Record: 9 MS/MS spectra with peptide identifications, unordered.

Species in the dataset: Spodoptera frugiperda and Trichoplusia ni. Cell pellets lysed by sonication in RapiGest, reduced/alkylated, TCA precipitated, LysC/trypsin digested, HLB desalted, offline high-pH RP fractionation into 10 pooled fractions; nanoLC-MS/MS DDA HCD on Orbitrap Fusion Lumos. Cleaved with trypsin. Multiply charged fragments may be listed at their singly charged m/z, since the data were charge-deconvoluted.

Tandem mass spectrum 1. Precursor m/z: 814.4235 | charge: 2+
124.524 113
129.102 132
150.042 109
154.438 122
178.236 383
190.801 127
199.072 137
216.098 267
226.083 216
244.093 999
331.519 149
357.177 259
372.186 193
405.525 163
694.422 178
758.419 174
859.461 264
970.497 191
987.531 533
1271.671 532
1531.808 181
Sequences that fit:
1. NEIGNLQTQLQQNK [very likely, 90%]
Modified residues: none | Molecular formula: C67H114N22O25 | Intensity explained: 69% | Protein: Protein lava lamp-like (LOC113508037, A0A7E5X0V2) | Species: Trichoplusia ni
Fragment assignments: 758.42 y6+, 859.46 y7+ +T, 987.53 y8+ +Q, 1271.67 y11+ +GNL, 244.09 b2+ +NE, 357.18 b3+ +I, 129.10 y1-H2O+, 372.19 y3-NH3+, 970.50 y8-NH3+, 226.08 b2-H2O+, 216.10 a2+

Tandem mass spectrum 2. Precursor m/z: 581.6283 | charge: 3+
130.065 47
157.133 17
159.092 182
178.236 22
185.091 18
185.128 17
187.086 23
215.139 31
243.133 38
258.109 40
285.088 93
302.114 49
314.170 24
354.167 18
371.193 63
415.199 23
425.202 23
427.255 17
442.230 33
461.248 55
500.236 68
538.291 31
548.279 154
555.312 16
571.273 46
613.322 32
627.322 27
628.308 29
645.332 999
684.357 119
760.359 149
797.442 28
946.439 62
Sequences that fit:
1. LEQEIALWDPSTNAR [near certain, 99%]
Modified residues: none | Molecular formula: C76H119N21O26 | Intensity explained: 88% | Protein: U1 small nuclear ribonucleoprotein 70 kDa (LOC113508865, A0A7E5X5P6) | Species: Trichoplusia ni
Fragment assignments: 461.25 y4+, 548.28 y5+ +S, 645.33 y6+ +P, 760.36 y7+ +D, 946.44 y8+ +W, 243.13 b2+ +LE, 371.19 b3+ +Q, 500.24 b4+ +E, 613.32 b5+ +I, 684.36 b6+ +A, 797.44 b7+ +L, 627.32 y6-H2O+, 628.31 y6-NH3+, 354.17 b3-NH3+, 215.14 a2+, 157.13 internal-IA-CO, 185.09 internal-PS, 185.13 internal-IA, 258.11 internal-EQ, 302.11 internal-WD, 314.17 internal-EIA, 415.20 internal-LWD, 427.26 internal-EIAL, 442.23 internal-QEIA, 159.09 immonium W

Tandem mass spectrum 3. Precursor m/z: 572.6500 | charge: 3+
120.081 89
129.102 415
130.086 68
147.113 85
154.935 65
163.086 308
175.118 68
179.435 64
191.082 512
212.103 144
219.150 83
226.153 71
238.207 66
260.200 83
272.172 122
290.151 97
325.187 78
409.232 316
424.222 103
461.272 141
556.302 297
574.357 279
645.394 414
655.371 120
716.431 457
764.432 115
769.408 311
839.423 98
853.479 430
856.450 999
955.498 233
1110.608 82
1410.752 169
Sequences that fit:
1. KLPNIESAM[Oxidation]AALSNLK [very likely, 90%]
Modified residues: oxidation on M9 | Molecular formula: C74H130N20O24S | Intensity explained: 37%
Fragment assignments: 147.11 y1+ +K, 260.20 y2+ +L, 461.27 y4+ +SN, 574.36 y5+ +L, 645.39 y6+ +A, 716.43 y7+ +A, 853.48 b8+, 129.10 y1-H2O+, 130.09 y1-NH3+, 764.43 b7-H2O+, 325.19 internal-LPN

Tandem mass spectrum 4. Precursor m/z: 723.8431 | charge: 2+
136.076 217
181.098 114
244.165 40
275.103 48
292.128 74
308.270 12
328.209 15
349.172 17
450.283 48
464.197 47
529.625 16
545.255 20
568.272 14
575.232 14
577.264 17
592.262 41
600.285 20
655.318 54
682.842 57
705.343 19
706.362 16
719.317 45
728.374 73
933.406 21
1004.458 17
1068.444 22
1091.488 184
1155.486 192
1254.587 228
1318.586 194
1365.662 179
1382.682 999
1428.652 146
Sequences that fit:
1. RAQM[Oxidation]TDYDRFK [very likely, 90%]
Modified residues: oxidation on M4 | Molecular formula: C61H95N19O20S | Intensity explained: 21% | Protein: Large ribosomal subunit protein eL14 (LOC113496656, A0A7E5VUD1) | Species: Trichoplusia ni
Fragment assignments: 450.28 y3+ +RFK, 728.37 y5+ +YD, 1091.49 y8+ +M[Oxidation]TD, 719.32 b6+, 577.26 b9++ +YDR, 655.32 b6-CH4SO+, 933.41 b8-CH4SO+, 328.21 a3+, 136.08 immonium Y

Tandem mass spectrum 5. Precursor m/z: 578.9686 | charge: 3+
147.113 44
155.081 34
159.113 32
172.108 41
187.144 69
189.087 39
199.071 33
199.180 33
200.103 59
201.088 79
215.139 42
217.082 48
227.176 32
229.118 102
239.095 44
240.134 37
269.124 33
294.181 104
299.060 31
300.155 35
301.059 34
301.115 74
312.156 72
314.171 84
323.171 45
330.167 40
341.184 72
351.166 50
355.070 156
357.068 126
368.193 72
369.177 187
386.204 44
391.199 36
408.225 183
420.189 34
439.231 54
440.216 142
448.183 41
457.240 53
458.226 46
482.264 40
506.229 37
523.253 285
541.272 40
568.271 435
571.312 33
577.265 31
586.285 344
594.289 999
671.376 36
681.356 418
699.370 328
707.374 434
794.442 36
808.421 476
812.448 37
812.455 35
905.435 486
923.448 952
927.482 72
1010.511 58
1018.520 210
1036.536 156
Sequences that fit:
1. QASVAELLDTLADNFK [near certain, 99%]
Modified residues: none | Molecular formula: C76H123N19O27 | Intensity explained: 90% | Protein: Ubiquitin carboxyl-terminal hydrolase 7 (LOC113492018, A0A7E5V9X9) | Species: Trichoplusia ni
Fragment assignments: 147.11 y1+ +K, 294.18 y2+ +F, 408.23 y3+ +N, 523.25 y4+ +D, 594.29 y5+ +A, 707.37 y6+ +L, 808.42 y7+ +T, 923.45 y8+ +D, 1036.54 y9+ +L, 200.10 b2+ +QA, 386.20 b4+ +SV, 457.24 b5+ +A, 586.29 b6+ +E, 699.37 b7+ +L, 812.45 b8+ +L, 927.48 b9+ +D, 391.20 y3-NH3+, 506.23 y4-NH3+, 577.27 y5-NH3+, 905.44 y8-H2O+, 1018.52 y9-H2O+, 269.12 b3-H2O+, 368.19 b4-H2O+, 369.18 b4-NH3+, 439.23 b5-H2O+, 440.22 b5-NH3+, 568.27 b6-H2O+, 681.36 b7-H2O+, 794.44 b8-H2O+, 1010.51 b10-H2O+, 172.11 a2+, 671.38 a7+, 187.14 internal-TL-CO, 189.09 internal-DT-CO, 199.07 internal-DT-H2O, 199.18 internal-LL-CO, 201.09 internal-AE, 215.14 internal-TL, 217.08 internal-DT, 227.18 internal-LL, 229.12 internal-LD, 300.16 internal-VAE, 301.12 internal-ADN, 312.16 internal-LDT-H2O, 314.17 internal-AEL, 330.17 internal-LDT, 448.18 internal-ADNF

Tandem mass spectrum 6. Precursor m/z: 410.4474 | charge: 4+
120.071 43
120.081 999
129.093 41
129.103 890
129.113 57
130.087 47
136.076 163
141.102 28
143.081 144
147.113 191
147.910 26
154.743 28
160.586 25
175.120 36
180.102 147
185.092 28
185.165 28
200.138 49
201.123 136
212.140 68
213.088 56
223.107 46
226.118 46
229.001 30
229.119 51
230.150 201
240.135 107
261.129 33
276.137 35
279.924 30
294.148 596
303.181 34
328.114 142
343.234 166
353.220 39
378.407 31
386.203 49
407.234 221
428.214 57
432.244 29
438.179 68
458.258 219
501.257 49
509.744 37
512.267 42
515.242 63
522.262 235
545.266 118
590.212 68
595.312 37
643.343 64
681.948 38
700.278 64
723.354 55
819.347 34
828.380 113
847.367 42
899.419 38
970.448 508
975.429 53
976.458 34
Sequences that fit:
1. AAKDEKPDDFDIM[Oxidation]K [near certain, 99%]
Modified residues: oxidation on M13 | Molecular formula: C70H111N17O26S | Intensity explained: 73% | Protein: Protein MIX23 (LOC113500741, A0A7E5W9W2) | Species: Trichoplusia ni
Fragment assignments: 147.11 y1+ +K, 294.15 y2+ +M[Oxidation], 407.23 y3+ +I, 522.26 y4+ +D, 143.08 b2+ +AA, 386.20 b4+ +KD, 515.24 b5+ +E, 643.34 b6+ +K, 428.21 b8++ +PD, 970.45 b9+ +D, 129.10 y1-H2O+, 130.09 y1-NH3+, 230.15 y2-CH4SO+, 276.14 y2-H2O+, 343.23 y3-CH4SO+, 458.26 y4-CH4SO+, 185.09 b4-NH3++, 200.14 internal-AK, 201.12 internal-DI-CO, 213.09 internal-PD, 229.12 internal-DI, 261.13 internal-IM[Oxidation], 328.11 internal-PDD, 590.21 internal-PDDFD, 120.08 immonium F

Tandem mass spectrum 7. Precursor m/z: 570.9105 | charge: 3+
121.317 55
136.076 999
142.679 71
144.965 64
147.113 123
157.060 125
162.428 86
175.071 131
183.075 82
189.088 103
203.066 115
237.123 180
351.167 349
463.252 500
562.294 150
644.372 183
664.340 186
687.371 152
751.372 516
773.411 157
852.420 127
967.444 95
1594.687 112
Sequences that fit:
1. SDGGYTYDTSDM[Oxidation]AAIK [very likely, 90%]
Modified residues: oxidation on M12 | Molecular formula: C71H107N17O30S | Intensity explained: 55% | Protein: Probable arginine--tRNA ligase, cytoplasmic (LOC113497820, A0A7E5VYG1) | Species: Trichoplusia ni
Fragment assignments: 147.11 y1+ +K, 664.34 y6+, 751.37 y7+ +S, 852.42 y8+ +T, 967.44 y9+ +D, 203.07 b2+ +SD, 687.37 y7-CH4SO+, 175.07 a2+, 189.09 internal-TS, 136.08 immonium Y

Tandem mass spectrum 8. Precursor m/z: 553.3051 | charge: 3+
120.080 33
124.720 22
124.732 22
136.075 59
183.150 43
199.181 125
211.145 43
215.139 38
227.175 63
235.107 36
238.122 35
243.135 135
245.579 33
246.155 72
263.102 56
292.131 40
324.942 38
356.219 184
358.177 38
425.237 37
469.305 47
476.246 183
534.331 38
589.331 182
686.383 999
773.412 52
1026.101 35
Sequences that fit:
1. ILEILESSSPLTEAR [near certain, 99%]
Modified residues: none | Molecular formula: C72H124N18O26 | Intensity explained: 82% | Protein: Nuclear pore complex protein Nup153 (LOC113506133, A0A7E5WVF1) | Species: Trichoplusia ni
Fragment assignments: 246.16 y2+ +AR, 476.25 y4+ +TE, 589.33 y5+ +L, 686.38 y6+ +P, 773.41 y7+ +S, 227.18 b2+ +IL, 356.22 b3+ +E, 469.31 b4+ +I, 358.18 y3-NH3+, 199.18 a2+, 183.15 internal-PL-CO, 211.15 internal-PL, 215.14 internal-LT, 243.14 internal-LE

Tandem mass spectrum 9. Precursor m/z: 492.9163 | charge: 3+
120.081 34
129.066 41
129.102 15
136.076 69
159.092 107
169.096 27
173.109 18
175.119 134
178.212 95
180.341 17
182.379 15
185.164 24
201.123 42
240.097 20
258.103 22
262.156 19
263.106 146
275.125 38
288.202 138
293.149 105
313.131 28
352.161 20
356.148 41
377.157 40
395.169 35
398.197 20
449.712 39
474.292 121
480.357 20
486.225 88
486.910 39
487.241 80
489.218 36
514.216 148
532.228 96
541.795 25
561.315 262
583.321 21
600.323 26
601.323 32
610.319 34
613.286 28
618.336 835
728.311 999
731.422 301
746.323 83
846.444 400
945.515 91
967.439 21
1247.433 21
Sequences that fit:
1. EQHHVDLGSWLR [near certain, 99%]
Modified residues: none | Molecular formula: C65H97N21O19 | Intensity explained: 80% | Protein: Glucosylceramidase (LOC113503017, A0A7E5WJU5) | Species: Trichoplusia ni
Fragment assignments: 175.12 y1+ +R, 288.20 y2+ +L, 561.32 y4+ +SW, 618.34 y5+ +G, 731.42 y6+ +L, 846.44 y7+ +D, 945.52 y8+ +V, 541.80 y9++ +H, 610.32 y10++ +H, 395.17 b3+ +EQH, 532.23 b4+ +H, 746.32 b6+ +VD, 600.32 y5-H2O+, 601.32 y10-H2O++, 240.10 b2-H2O+, 377.16 b3-H2O+, 514.22 b4-H2O+, 258.10 b4-NH3++, 613.29 b5-H2O+, 728.31 b6-H2O+, 449.71 b8-H2O++, 486.91 precursor-H2O+++, 487.24 precursor-NH3+++, 275.13 internal-HH, 352.16 internal-HVD, 489.22 internal-HHVD, 159.09 immonium W